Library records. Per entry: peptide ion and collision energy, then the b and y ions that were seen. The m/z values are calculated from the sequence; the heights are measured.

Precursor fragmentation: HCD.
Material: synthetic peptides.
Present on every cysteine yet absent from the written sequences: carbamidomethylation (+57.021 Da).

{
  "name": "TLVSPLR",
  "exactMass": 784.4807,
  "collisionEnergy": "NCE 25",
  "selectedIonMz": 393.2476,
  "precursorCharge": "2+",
  "mzs": [175.119, 215.139, 236.648, 286.182, 288.203, 314.207, 342.724, 385.256, 401.239, 472.288, 571.356, 684.440],
  "intensities": [3, 34, 1, 1, 1, 2, 1, 8, 1, 37, 100, 3],
  "ion": ["y1", "b2", "y4 2+", "y5 2+", "y2", "b3", "y6 2+", "y3", "b4", "y4", "y5", "y6"]
}

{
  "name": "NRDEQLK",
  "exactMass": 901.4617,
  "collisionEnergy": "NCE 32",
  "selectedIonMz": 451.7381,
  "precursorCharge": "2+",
  "mzs": [147.113, 258.114, 260.197, 271.151, 322.143, 386.178, 515.221, 517.298, 632.325, 643.279, 756.363],
  "intensities": [68, 6, 26, 6, 5, 21, 42, 6, 5, 100, 42],
  "ion": ["y1", "b4 2+", "y2", "b2", "b5 2+", "b3", "b4", "y4", "y5", "b5", "b6"]
}

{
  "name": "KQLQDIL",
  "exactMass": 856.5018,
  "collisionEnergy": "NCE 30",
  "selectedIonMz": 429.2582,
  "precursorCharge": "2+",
  "mzs": [132.102, 245.186, 249.655, 257.161, 307.169, 360.213, 363.711, 370.245, 488.271, 498.303, 613.330, 726.414],
  "intensities": [66, 5, 6, 4, 12, 1, 1, 11, 1, 8, 100, 27],
  "ion": ["y1", "y2", "b4 2+", "b2", "b5 2+", "y3", "b6 2+", "b3", "y4", "b4", "b5", "b6"]
}

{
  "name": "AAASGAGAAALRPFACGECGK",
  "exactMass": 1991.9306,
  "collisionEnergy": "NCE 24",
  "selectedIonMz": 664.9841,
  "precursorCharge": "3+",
  "mzs": [143.081, 147.113, 204.134, 214.119, 301.151, 358.172, 429.209, 533.294, 591.263, 628.305, 647.805, 683.324, 718.842, 722.362, 754.361, 782.872, 818.390, 846.901, 890.417, 925.935, 1025.418],
  "intensities": [29, 14, 9, 17, 13, 14, 8, 8, 7, 6, 18, 21, 25, 9, 25, 78, 22, 79, 100, 52, 8],
  "ion": ["b2", "y1", "y2", "b3", "b4", "b5", "b6", "b13 2+", "y10 2+", "b9", "y11 2+", "y12 2+", "y13 2+", "b16 2+", "y14 2+", "y15 2+", "y16 2+", "y17 2+", "y18 2+", "y19 2+", "y9"]
}

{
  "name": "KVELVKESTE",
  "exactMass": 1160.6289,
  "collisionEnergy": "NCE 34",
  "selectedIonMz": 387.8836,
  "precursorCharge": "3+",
  "mzs": [148.060, 228.171, 249.108, 357.213, 413.755, 457.271, 470.297, 569.366, 593.278, 697.461, 826.503],
  "intensities": [100, 19, 4, 24, 5, 2, 32, 24, 12, 2, 1],
  "ion": ["y1", "b2", "y2", "b3", "b7 2+", "b8 2+", "b4", "b5", "y5", "b6", "b7"]
}

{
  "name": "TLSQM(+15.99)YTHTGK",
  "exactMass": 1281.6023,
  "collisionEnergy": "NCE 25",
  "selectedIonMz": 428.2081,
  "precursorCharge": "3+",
  "mzs": [147.113, 204.134, 215.139, 221.624, 272.148, 302.171, 305.182, 353.680, 427.197, 430.230, 442.241, 491.227, 534.743, 540.245, 543.289, 591.285, 706.352, 853.387],
  "intensities": [2, 4, 20, 1, 1, 1, 7, 1, 6, 1, 5, 6, 100, 1, 6, 9, 10, 15],
  "ion": ["y1", "y2", "b2", "y4 2+", "y5 2+", "b3", "y3", "y6 2+", "y7 2+", "b4", "y4", "y8 2+", "y9 2+", "b9 2+", "y5", "y10 2+", "y6", "y7"]
}

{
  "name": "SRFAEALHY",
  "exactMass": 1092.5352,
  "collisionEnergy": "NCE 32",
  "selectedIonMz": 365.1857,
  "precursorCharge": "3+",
  "mzs": [182.081, 244.140, 319.140, 391.209, 432.224, 462.246, 503.261, 591.289, 632.304],
  "intensities": [16, 100, 94, 76, 19, 59, 18, 14, 4],
  "ion": ["y1", "b2", "y2", "b3", "y3", "b4", "y4", "b5", "y5"]
}

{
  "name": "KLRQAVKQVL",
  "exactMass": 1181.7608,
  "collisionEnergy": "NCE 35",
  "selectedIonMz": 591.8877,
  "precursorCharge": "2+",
  "mzs": [132.102, 231.170, 242.186, 348.729, 359.229, 398.287, 412.777, 476.806, 487.324, 526.340, 526.346, 527.840, 597.383, 696.452, 824.547, 941.589, 952.605, 1054.673],
  "intensities": [8, 9, 1, 5, 5, 5, 28, 100, 7, 88, 88, 1, 6, 30, 43, 1, 9, 1],
  "ion": ["y1", "y2", "b2", "b6 2+", "y3", "b3", "b7 2+", "b8 2+", "y4", "b9 2+", "b4", "y9 2+", "b5", "b6", "b7", "y8", "b8", "y9"]
}

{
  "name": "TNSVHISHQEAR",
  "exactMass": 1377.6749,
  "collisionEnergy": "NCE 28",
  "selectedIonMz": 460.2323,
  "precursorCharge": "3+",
  "mzs": [175.119, 216.098, 246.156, 303.130, 375.199, 489.249, 503.257, 538.783, 582.299, 639.321, 640.316, 727.348, 840.432, 876.432],
  "intensities": [10, 29, 12, 11, 11, 66, 23, 20, 100, 42, 17, 28, 17, 8],
  "ion": ["y1", "b2", "y2", "b3", "y3", "y8 2+", "y4", "y9 2+", "y10 2+", "y11 2+", "y5", "y6", "y7", "b8"]
}

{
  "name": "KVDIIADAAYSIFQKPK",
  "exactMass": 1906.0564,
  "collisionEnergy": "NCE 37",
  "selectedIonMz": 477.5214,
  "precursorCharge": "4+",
  "mzs": [147.113, 228.171, 244.166, 324.197, 343.198, 372.261, 424.255, 456.282, 500.319, 505.787, 569.366, 640.403, 647.388, 755.430, 760.472, 826.467, 847.504, 1010.567, 1081.604],
  "intensities": [33, 4, 61, 5, 29, 29, 8, 100, 17, 13, 31, 7, 60, 14, 22, 4, 56, 22, 8],
  "ion": ["y1", "b2", "y2", "y5 2+", "b3", "y3", "y7 2+", "b4", "y4", "y8 2+", "b5", "b6", "y5", "b7", "y6", "b8", "y7", "y8", "y9"]
}

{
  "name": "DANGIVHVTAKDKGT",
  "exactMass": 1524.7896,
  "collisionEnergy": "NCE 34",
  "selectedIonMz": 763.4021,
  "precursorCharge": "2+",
  "mzs": [187.071, 301.114, 305.182, 358.136, 420.209, 471.220, 478.762, 528.296, 548.304, 570.288, 611.315, 613.349, 619.341, 670.370, 675.362, 703.873, 705.889, 707.347, 720.389, 806.416, 819.457, 907.463, 956.516, 978.500, 1055.584, 1106.595, 1168.668, 1221.622, 1225.690],
  "intensities": [14, 13, 26, 100, 16, 25, 17, 6, 12, 7, 7, 7, 13, 10, 19, 13, 7, 33, 34, 19, 29, 7, 42, 6, 26, 9, 4, 6, 7],
  "ion": ["b2", "b3", "y3", "b4", "y4", "b5", "y9 2+", "y10 2+", "y5", "b6", "b12 2+", "y12 2+", "y6", "y13 2+", "b13 2+", "b14 2+", "y14 2+", "b7", "y7", "b8", "y8", "b9", "y9", "b10", "y10", "b11", "y11", "b12", "y12"]
}

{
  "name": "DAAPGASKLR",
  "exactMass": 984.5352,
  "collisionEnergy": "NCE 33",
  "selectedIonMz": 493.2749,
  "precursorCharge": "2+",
  "mzs": [175.119, 187.071, 258.108, 287.687, 288.203, 316.198, 364.724, 400.243, 416.298, 503.330, 574.367, 631.389, 728.441, 799.478],
  "intensities": [4, 48, 9, 1, 1, 4, 100, 11, 2, 7, 7, 32, 77, 5],
  "ion": ["y1", "b2", "b3", "y5 2+", "y2", "y6 2+", "y7 2+", "y8 2+", "y3", "y4", "y5", "y6", "y7", "y8"]
}